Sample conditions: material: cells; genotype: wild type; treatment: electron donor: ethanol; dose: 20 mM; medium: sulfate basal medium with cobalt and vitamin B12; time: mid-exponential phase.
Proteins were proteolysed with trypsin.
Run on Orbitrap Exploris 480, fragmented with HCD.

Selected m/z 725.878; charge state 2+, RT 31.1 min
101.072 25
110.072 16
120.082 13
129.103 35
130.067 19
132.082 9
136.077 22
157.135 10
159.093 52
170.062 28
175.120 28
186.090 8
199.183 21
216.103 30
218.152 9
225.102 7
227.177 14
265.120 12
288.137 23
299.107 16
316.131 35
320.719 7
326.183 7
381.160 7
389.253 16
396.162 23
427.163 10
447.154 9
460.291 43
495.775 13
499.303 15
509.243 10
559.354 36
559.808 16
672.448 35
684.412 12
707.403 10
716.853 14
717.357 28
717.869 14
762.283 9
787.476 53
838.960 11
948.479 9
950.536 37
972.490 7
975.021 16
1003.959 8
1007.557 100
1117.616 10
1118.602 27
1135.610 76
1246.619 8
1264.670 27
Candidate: WEQGYDIVATIR
Match probability: 0.99
Mods: none
Formula: C66H99N17O20
Cleavages seen: 10 of 11
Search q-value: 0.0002
Protein: Glycosyltransferase (C3Y92_03570, A0A4P6HYF9)
Residues: 124-135
Neutral mass: 1449.741 Da
Order taken from the database: T10-I11
Peak labels: 101.072 [imm. Q], 136.077 [imm. Y], 159.093 [imm. W], 175.120 [y1], 186.090 [internal-QG], 288.137 [a2], 316.131 [b2], 389.253 [y3], 427.163 [b3-17], 460.291 [y4], 495.775 [y9-17^2], 559.354 [y5], 559.808 [y10-17^2], 672.448 [y6], 717.357 [p-17^2], 762.283 [b6-17], 787.476 [y7], 950.536 [y8], 1007.557 [y9], 1117.616 [y10-18], 1118.602 [y10-17], 1135.610 [y10], 1264.670 [y11]